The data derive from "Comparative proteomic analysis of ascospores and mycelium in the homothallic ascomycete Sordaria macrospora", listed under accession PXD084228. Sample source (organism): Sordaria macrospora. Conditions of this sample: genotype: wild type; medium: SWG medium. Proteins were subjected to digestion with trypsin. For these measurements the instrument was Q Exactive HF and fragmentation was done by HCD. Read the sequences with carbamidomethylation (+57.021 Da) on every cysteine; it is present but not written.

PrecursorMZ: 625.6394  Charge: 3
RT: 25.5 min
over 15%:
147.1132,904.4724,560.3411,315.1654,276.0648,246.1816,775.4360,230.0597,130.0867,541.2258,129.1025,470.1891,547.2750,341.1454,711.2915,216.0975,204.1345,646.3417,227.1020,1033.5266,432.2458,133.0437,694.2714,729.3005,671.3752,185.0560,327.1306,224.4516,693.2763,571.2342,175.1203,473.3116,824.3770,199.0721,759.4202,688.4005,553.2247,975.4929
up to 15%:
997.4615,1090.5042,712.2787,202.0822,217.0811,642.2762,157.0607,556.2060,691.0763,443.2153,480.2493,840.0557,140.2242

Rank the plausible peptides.
APENETSIEESQSNLVK
Certainty: 0.99
Other candidates: none

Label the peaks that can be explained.
129.1025 y1-H2O
130.0867 y1-NH3
147.1132 y1
199.0721 ES-H2O internal
202.0822 SN internal
216.0975 SQ internal
217.0811 ES internal
227.1020 PE internal
246.1816 y2
315.1654 SNL internal
341.1454 PEN internal
470.1891 PENE internal
473.3116 y4
541.2258 b5
560.3411 y5
571.2342 PENET internal
642.2762 b6
671.3752 y6-NH3
688.4005 y6
711.2915 b7-H2O
712.2787 b7-NH3
729.3005 b7
775.4360 y7
824.3770 b8-H2O
904.4724 y8
1033.5266 y9